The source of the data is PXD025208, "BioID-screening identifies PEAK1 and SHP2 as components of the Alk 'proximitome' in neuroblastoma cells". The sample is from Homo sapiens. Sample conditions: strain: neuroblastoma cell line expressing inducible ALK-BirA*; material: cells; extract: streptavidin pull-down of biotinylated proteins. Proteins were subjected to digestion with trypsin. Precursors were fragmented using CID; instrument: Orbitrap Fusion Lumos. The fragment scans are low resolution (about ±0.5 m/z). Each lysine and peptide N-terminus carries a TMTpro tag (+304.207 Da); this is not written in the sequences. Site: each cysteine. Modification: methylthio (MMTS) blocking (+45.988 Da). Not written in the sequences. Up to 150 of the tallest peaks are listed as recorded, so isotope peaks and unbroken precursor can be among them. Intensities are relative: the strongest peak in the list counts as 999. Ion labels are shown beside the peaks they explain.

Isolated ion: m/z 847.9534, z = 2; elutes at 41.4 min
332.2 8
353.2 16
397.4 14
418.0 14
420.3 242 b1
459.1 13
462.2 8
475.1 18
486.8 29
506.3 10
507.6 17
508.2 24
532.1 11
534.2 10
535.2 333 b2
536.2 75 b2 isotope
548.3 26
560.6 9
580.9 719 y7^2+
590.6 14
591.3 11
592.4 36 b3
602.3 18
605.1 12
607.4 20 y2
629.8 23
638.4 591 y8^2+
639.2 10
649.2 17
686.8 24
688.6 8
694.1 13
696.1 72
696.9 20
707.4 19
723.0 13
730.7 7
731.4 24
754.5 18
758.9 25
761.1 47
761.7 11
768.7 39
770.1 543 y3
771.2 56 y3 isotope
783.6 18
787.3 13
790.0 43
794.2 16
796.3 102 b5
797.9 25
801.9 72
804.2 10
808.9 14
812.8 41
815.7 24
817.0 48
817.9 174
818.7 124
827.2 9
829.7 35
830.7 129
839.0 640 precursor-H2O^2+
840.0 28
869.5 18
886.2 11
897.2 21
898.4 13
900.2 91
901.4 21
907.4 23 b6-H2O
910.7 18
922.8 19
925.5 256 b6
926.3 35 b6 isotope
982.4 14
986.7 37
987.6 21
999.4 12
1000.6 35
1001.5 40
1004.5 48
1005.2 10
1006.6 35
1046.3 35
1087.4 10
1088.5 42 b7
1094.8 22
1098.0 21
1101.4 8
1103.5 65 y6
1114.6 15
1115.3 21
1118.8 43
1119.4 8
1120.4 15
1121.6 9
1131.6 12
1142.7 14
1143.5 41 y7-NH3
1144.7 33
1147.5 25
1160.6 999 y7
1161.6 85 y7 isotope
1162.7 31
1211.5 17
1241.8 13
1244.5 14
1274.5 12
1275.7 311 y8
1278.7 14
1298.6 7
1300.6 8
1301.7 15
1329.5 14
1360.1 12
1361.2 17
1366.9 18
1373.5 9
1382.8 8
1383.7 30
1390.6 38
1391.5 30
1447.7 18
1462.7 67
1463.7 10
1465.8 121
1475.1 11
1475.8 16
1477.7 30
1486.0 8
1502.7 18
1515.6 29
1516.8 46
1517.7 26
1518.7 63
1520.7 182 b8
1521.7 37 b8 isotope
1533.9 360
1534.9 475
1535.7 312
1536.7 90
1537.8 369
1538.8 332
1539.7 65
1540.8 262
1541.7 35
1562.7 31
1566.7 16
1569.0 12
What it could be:
#1 DDGGFEYKR (high)
Modified residues: only the fixed ones
Molecular formula: C63[13C]14H117N15[15N]4O23
Theoretical neutral mass: 1693.8921 Da
Precursor mass error: +0.1 ppm
Explained intensity: 50%
Backbone bonds with an ion: 7 of 8
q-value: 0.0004
Measured neutral mass: 1693.892 Da